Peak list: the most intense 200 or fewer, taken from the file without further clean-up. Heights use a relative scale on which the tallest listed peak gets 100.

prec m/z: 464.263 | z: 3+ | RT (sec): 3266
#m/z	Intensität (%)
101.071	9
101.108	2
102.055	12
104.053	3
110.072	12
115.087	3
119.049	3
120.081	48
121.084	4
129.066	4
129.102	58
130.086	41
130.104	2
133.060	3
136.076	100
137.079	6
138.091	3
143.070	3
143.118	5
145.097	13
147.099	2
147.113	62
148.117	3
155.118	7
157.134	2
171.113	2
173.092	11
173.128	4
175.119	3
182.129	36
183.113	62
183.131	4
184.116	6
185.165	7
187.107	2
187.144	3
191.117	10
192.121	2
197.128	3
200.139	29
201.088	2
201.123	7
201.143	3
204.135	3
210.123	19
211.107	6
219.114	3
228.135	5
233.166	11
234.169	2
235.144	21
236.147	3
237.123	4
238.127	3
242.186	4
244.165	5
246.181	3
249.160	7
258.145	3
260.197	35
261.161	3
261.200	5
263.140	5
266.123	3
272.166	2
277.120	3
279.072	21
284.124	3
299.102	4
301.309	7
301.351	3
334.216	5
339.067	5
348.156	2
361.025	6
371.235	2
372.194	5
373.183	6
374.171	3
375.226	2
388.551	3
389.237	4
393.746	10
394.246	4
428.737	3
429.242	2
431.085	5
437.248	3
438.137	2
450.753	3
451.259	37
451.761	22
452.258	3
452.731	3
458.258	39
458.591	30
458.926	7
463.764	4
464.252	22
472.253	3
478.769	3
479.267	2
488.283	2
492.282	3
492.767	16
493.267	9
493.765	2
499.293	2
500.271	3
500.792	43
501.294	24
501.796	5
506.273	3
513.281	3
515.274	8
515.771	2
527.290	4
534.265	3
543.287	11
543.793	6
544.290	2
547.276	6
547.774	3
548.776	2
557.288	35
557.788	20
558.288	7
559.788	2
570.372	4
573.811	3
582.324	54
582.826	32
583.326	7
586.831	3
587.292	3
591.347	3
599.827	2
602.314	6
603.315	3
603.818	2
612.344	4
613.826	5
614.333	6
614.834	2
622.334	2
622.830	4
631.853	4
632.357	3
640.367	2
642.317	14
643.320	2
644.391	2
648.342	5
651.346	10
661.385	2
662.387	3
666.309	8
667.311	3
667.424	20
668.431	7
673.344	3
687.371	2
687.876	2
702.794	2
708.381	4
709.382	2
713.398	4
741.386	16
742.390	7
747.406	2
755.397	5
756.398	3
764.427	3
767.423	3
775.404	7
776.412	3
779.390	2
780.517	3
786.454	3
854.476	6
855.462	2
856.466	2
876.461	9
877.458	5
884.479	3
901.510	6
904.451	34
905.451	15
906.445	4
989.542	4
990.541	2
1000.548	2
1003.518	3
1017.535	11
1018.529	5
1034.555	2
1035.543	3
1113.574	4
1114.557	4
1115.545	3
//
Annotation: {"101.071": "a1", "101.108": "K immonium", "102.055": "E immonium", "129.102": "y1-H2O", "130.086": "y1-NH3", "130.104": "y1-H2O isotope", "136.076": "Y immonium", "137.079": "Y immonium isotope", "147.113": "y1", "148.117": "y1 isotope", "200.139": "a2", "201.143": "a2 isotope", "210.123": "b2-H2O", "211.107": "b2-NH3", "228.135": "b2", "235.144": "VY-CO internal", "236.147": "VY-CO internal isotope", "242.186": "y2-H2O", "260.197": "y2", "261.200": "y2 isotope", "263.140": "VY internal", "372.194": "b6-H2O++", "373.183": "b3-H2O", "374.171": "b3-NH3", "388.551": "y9+++", "389.237": "y3", "393.746": "y6++", "394.246": "y6++ isotope", "428.737": "b7-H2O++", "429.242": "b7-H2O++ isotope", "451.259": "y7++", "451.761": "y7++ isotope", "452.258": "y7++ 2nd isotope", "458.258": "precursor-H2O+++", "458.591": "precursor-H2O+++ isotope", "458.926": "precursor-H2O+++ 2nd isotope", "472.253": "b4-H2O", "492.282": "y8-NH3++", "492.767": "b8-H2O++", "493.267": "b8-H2O++ isotope", "493.765": "b8-H2O++ 2nd isotope", "499.293": "y4-H2O", "500.271": "y4-NH3", "500.792": "y8++", "501.294": "y8++ isotope", "501.796": "y8++ 2nd isotope", "513.281": "DRLQ internal", "527.290": "RLQE internal", "534.265": "YVDR internal", "557.288": "b9-H2O++", "557.788": "b9-H2O++ isotope", "558.288": "b9-H2O++ 2nd isotope", "573.811": "y9-NH3++", "582.324": "y9++", "582.826": "y9++ isotope", "583.326": "y9++ 2nd isotope", "613.826": "b10-H2O++", "614.333": "b10-H2O++ isotope", "614.834": "b10-H2O++ 2nd isotope", "622.830": "b10++", "631.853": "y10++", "632.357": "y10++ isotope", "884.479": "y7-NH3", "901.510": "y7", "1113.574": "b9-H2O", "1114.557": "b9-NH3"}
Sequence: QVYVDRLQELK - confident
Theoretical neutral mass: 1389.7616 Da | Species: Mus musculus | Observed mass: 1389.767 Da | Residues whose order the peaks leave open: R6-Q8

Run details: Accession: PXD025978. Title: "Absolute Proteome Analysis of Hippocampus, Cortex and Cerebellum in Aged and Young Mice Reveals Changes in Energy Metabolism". Sampled organism(s): Mus musculus. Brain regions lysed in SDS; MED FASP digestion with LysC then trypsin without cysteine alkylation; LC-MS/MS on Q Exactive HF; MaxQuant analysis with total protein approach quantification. The sample: strain: C57BL/10J; extract: SDS lysate, MED FASP LysC and trypsin digest. Proteolysis: trypsin. The instrument in this experiment was Q Exactive HF; ions were fragmented by HCD.